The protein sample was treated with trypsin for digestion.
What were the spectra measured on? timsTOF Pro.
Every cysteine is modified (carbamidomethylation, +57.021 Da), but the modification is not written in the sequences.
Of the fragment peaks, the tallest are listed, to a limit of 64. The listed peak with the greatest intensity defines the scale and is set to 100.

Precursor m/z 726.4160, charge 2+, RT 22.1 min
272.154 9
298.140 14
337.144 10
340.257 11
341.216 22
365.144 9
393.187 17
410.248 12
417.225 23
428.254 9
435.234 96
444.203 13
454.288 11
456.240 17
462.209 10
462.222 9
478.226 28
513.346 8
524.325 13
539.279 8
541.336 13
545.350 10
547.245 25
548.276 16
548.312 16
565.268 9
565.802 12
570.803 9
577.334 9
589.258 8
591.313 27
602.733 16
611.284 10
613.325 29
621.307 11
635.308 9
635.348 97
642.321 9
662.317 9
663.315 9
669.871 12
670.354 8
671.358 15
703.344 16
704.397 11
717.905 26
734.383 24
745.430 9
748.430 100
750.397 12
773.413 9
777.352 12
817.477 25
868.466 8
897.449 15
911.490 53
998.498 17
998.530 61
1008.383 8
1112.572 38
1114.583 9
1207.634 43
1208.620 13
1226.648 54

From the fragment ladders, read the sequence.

The precursor m/z of 726.4160 at charge 2+ translates to a neutral mass of 1450.817 Da.

The y series is read from the C-terminus and starts from water plus a proton (19.018):
y? 435.234: +416.216 = a gap, not read here
y? 548.312: +113.078 = L/I
y? 635.348: +87.036 = S
y? 748.430: +113.082 = L/I
y? 911.490: +163.060 = Y
y? 998.530: +87.040 = S
y? 1112.572: +114.042 = N
Whole peptide (MH+) minus the last y ion: 339.25 = a gap, not read here

Take a proton (1.007) as the start and read the b series from the N-terminus:
b? 340.257: +339.250 = a gap, not read here
b? 541.336: +201.079 = possibly N + S
b? 704.397: +163.061 = Y
b? 817.477: +113.080 = L/I

Reading, N- to C-terminus: <339.250>NSYLSL<416.216> (unresolved stretches are given as masses). Leu and Ile weigh the same, so both are written L.

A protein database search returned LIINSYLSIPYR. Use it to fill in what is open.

LII accounts for the 339.250 gap (calc. 339.252).
PYR accounts for the 416.216 gap (calc. 416.217).
Calculated mass 1450.818 Da; observed 1450.817 Da.

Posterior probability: 99%
Matched peaks: 340.257 [b3]; 341.216 [int. IIN]; 365.144 [int. NSY]; 417.225 [y3-H2O]; 435.234 [y3]; 478.226 [int. INSY]; 541.336 [b5]; 548.276 [y9-NH3++]; 548.312 [y4]; 613.325 [y10++]; 635.348 [y5]; 669.871 [y11++]; 704.397 [b6]; 717.905 [precursor-NH3++]; 748.430 [y6]; 817.477 [b7]; 911.490 [y7]; 998.530 [y8]; 1112.572 [y9]; 1207.634 [y10-H2O]; 1208.620 [y10-NH3]